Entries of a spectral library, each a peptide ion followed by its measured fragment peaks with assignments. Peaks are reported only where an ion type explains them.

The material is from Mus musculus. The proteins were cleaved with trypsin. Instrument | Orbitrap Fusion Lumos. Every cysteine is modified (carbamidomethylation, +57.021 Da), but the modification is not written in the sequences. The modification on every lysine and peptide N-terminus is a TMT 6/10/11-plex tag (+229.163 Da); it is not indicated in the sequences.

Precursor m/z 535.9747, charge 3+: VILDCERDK
133.043 11 Imm-C(cam)
230.171 100 intact tag
301.245 18 a1
324.206 9 y3(2+)
329.240 33 b1
376.277 57 y1
388.728 4 y4(2+)
442.324 37 b2
468.743 54 y5(2+)
491.304 23 y2
555.408 16 b3
558.310 9 b7(2+)
582.798 5 y7(2+)
630.378 10 y3-17
639.341 19 y8(2+)
670.435 50 b4
759.423 8 y4-17
919.451 5 y5-17
959.509 5 b6
1034.480 5 y6-17
Certainty: confident

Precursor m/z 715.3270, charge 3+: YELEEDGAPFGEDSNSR
120.081 27 Imm-F
175.119 57 y1
230.170 66 intact tag
245.126 17 y2-17
389.130 14 int. GEDS
393.235 24 b1
463.226 56 y4
494.282 20 a2
522.276 100 b2
578.252 20 y5
635.360 55 b3
764.317 82 y7
764.402 68 b4
875.427 14 b5-18
911.384 64 y8
1008.442 70 y9
1065.492 43 b7
1066.494 46 b7+i
Certainty: confident

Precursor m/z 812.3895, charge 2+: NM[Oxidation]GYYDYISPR
136.076 64 Imm-Y
158.093 11 y1-17
175.119 24 y1
230.171 100 intact tag
255.145 45 y2-17
272.172 28 y2
316.219 48 a1
342.178 21 y3-17
344.214 36 b1
359.204 10 y3
427.251 7 b2-64
442.161 8 int. YYD
472.288 6 y4
484.272 15 b3-64
635.352 77 y5
647.336 25 b4-64
750.379 5 y6
780.389 23 prec-64(2+)
780.891 29 prec-64(2+)+i
810.399 10 b5-64
925.426 71 b6-64
989.424 15 b6
1088.489 17 b7-64
1133.525 15 y9
1216.563 7 y10-64
Certainty: confident

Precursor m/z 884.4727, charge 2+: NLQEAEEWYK
136.076 7 Imm-Y
159.092 10 Imm-W
230.171 100 intact tag
242.150 2 int. LQ
312.120 3 int. EAE-18
316.219 15 a1
330.130 3 int. EAE
344.214 49 b1
376.276 35 y1
429.303 18 a2
457.298 22 b2
492.257 4 y5(2+)
539.340 19 y2
557.362 8 a3
585.356 21 b3
686.404 10 a4
697.371 3 b4-17
714.399 24 b4
725.419 14 y3
757.440 2 a5
785.436 14 b5
854.462 5 y4
886.484 5 a6
914.478 17 b6
983.504 3 y5
1015.526 6 a7
1026.493 2 b7-17
1043.520 19 b7
1054.539 4 y6
1165.575 2 y7-18
1183.582 3 y7
1201.605 4 a8
1229.602 3 b8
Certainty: confident

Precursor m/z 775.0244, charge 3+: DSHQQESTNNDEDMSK
230.170 52 intact tag
349.177 55 b4(2+)
376.276 33 y1
413.206 31 b5(2+)
432.229 25 b2
463.308 49 y2
469.215 27 b6-17(2+)
569.288 100 b3
594.347 37 y3
709.377 43 y4
Certainty: confident

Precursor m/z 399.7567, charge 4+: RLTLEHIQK
193.640 5 b1(2+)
223.155 4 int. HI-28
230.171 59 intact tag
249.098 4 int. EH-18
251.151 3 int. HI
267.109 5 int. EH
291.700 5 b3-18(2+)
300.706 12 b3(2+)
327.201 4 b6(3+)
357.247 13 b4(2+)
376.276 61 y1
421.769 100 b5(2+)
481.786 4 b6-17(2+)
482.330 8 b2-17
486.325 7 y2-18
487.309 38 y2-17
490.299 27 b6(2+)
504.335 54 y2
583.377 21 b3-17
600.404 5 b3
617.420 10 y3
685.493 10 a4
696.461 8 b4-17
713.488 10 b4
814.536 33 a5
825.504 10 b5-17
842.531 45 b5
Certainty: confident